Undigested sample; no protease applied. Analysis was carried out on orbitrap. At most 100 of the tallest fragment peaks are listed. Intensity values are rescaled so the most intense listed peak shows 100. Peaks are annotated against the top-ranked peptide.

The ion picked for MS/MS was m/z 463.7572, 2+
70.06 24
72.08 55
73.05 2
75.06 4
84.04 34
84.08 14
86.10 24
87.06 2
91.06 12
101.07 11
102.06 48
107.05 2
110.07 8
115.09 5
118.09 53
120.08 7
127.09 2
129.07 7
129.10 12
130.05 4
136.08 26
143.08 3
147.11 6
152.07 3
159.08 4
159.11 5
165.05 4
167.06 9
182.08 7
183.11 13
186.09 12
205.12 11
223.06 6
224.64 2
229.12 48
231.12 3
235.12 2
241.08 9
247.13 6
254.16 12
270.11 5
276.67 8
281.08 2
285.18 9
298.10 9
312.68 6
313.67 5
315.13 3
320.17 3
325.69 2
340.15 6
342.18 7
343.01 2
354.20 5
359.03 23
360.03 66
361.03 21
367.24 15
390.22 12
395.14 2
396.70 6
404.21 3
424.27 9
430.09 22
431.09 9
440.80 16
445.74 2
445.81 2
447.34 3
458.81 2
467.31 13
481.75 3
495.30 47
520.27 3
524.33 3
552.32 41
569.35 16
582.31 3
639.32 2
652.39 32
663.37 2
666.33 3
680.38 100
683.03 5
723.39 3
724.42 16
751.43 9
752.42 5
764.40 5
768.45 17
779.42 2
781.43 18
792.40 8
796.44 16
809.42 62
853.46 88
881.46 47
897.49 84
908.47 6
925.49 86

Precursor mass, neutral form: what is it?
Mass (neutral) 925.500 Da, computed as (m/z − 1.00728) × 2.

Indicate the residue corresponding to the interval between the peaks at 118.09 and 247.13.
Difference 129.04, in line with glutamate (E) (residue mass 129.04).

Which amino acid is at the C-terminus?
Valine [V].

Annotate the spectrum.
118.09 y1 +V
247.13 y2 +E
254.16 b2 +RP
367.24 b3 +L
424.27 b4 +G
495.30 b5 +A
552.32 b6 +G
276.67 b6^2+
680.38 b7 +Q
809.42 b8 +E
229.12 y2-H2O
792.40 b8-NH3
396.70 b8-NH3^2+
467.31 a5
524.33 a6
652.39 a7
781.43 a8
186.09 int(GAG)
315.13 int(GQE)
70.06 imm P
72.08 imm V
84.04 imm E-H2O
86.10 imm L/I
101.07 imm Q
102.06 imm E

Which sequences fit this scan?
{"RPLGAGQEV": "very strong, 99%"}